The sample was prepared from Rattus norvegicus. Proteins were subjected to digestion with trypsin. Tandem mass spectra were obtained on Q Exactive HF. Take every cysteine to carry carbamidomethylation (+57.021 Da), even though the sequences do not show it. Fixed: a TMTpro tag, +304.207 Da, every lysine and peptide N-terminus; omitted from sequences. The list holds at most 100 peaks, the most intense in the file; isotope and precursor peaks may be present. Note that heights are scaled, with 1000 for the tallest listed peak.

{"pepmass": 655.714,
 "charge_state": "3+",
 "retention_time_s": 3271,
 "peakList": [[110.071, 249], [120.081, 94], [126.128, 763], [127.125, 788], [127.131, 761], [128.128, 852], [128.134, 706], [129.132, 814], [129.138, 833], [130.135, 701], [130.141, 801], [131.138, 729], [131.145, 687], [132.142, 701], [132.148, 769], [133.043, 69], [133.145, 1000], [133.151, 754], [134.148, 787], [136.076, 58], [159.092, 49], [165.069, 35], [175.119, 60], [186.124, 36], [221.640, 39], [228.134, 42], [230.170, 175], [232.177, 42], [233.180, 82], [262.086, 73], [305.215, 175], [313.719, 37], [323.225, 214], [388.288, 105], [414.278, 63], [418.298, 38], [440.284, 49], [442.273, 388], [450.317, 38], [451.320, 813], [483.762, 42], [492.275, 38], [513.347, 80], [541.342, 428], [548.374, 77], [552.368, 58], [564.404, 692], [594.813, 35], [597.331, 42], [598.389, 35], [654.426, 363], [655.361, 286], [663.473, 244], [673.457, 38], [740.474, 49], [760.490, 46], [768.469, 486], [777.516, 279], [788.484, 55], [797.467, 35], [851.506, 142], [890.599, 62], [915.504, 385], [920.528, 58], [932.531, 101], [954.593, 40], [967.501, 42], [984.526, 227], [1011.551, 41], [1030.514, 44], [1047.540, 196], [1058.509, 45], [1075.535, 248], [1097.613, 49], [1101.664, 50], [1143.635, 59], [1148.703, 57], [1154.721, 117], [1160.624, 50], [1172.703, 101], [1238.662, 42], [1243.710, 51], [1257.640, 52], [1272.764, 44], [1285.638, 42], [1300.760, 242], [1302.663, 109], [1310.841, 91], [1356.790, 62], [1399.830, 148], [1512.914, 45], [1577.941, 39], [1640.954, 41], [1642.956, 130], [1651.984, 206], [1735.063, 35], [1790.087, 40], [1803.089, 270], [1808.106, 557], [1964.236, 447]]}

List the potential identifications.
HVINM[+15.9949]CLNVIK
Est. probability: 99%

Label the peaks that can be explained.
110.071 -> imm(H), 126.128 -> tag reporter, 127.125 -> tag reporter, 127.131 -> tag reporter, 128.128 -> tag reporter, 128.134 -> tag reporter, 129.132 -> tag reporter, 129.138 -> tag reporter, 130.135 -> tag reporter, 130.141 -> tag reporter, 131.138 -> tag reporter, 131.145 -> tag reporter, 132.142 -> tag reporter, 132.148 -> tag reporter, 133.043 -> imm(C(cam)), 133.145 -> tag reporter, 133.151 -> tag reporter, 134.148 -> tag reporter, 221.640 -> b1^2, 228.134 -> int(IN), 262.086 -> int(NM[+15.9949]), 305.215 -> intact tag, 414.278 -> a1, 440.284 -> int(LNVI), 442.273 -> b1, 451.320 -> y1, 513.347 -> a2, 541.342 -> b2, 564.404 -> y2, 594.813 -> b7^2, 663.473 -> y3, 740.474 -> a4, 760.490 -> y4-NH3, 768.469 -> b4, 777.516 -> y4, 851.506 -> b5-CH4SO, 890.599 -> y5, 915.504 -> b5, 1047.540 -> a6, 1058.509 -> b6-NH3, 1075.535 -> b6, 1238.662 -> b8-CH4SO, 1285.638 -> b8-NH3, 1302.663 -> b8